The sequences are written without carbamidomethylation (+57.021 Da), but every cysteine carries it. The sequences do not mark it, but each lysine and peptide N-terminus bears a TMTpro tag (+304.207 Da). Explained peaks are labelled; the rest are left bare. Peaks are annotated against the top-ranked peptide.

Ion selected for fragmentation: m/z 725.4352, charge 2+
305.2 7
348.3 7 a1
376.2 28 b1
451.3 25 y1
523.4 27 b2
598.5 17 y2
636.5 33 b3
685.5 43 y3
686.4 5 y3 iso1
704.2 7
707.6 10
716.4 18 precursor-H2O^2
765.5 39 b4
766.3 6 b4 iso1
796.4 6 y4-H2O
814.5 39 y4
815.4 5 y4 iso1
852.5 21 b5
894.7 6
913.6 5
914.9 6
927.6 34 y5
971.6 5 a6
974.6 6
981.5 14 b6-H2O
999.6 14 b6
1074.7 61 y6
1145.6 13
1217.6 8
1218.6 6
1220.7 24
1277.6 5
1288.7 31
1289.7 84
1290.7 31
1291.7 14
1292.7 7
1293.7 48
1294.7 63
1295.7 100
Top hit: AFLESFK
Match confidence: confident
Backbone bonds with an ion: 6 of 6 | Observed mass: 1448.856 Da

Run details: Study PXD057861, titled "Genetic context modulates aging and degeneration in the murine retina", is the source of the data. Material from Mus musculus was analysed. Sample details: material: retina; mixed conditions: nine mouse strains at 4, 12 and 18 months, both sexes, plus pooled carrier channel. Protein digestion was performed with trypsin. Measured on Orbitrap Eclipse (CID). The fragment scans are low resolution (about ±0.5 m/z).